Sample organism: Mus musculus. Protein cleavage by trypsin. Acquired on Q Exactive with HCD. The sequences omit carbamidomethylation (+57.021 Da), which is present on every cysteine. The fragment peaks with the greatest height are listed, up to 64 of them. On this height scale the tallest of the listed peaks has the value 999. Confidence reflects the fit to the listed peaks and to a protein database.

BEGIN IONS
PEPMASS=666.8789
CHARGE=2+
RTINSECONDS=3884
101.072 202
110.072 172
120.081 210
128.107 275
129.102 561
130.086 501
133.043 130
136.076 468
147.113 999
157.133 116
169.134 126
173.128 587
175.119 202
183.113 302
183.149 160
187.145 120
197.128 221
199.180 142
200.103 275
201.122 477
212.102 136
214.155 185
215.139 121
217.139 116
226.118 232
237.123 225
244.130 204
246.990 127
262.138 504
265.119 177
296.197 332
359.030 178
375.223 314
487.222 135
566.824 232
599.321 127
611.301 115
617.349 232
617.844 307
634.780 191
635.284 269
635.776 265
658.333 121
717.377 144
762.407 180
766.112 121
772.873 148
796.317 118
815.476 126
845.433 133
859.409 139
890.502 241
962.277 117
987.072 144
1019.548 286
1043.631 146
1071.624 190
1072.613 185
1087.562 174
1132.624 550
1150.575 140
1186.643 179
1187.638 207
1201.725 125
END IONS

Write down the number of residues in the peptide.
11 amino acid residues.

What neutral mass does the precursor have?
A neutral mass of 1331.743 Da follows from (m/z − 1.00728) × 2.

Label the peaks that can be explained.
{"129.10": "y1-H2O", "130.09": "y1-NH3", "136.08": "immonium Y", "147.11": "y1", "169.13": "internal PV-CO", "173.13": "a2", "183.11": "b2-H2O", "187.15": "internal TL-CO", "197.13": "internal PV", "201.12": "b2", "215.14": "internal TL", "244.13": "y2-H2O", "262.14": "y2", "296.20": "b3-H2O", "375.22": "y3", "566.82": "y9^2", "617.35": "y10^2", "762.41": "b6", "890.50": "y7", "1019.55": "y8", "1071.62": "b9", "1132.62": "y9", "1186.64": "b10", "1187.64": "b10+i"}

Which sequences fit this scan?
VTLEYRPVIDK
Reliability: 0.99

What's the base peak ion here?
You are looking at y1 at m/z 147.113, which corresponds to the last residue (K), charge 1+.

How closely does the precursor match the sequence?
The calculated value is m/z 666.8797, and the resulting error is -1.2 ppm.

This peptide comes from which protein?
Succinate dehydrogenase [ubiquinone] flavoprotein subunit, mitochondrial (Sdha, Q8K2B3), residues 637 to 647.

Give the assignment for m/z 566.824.
m/z: 566.824 | Ion: y9^2 | Description: the last 9 residues (LEYRPVIDK), charge 2+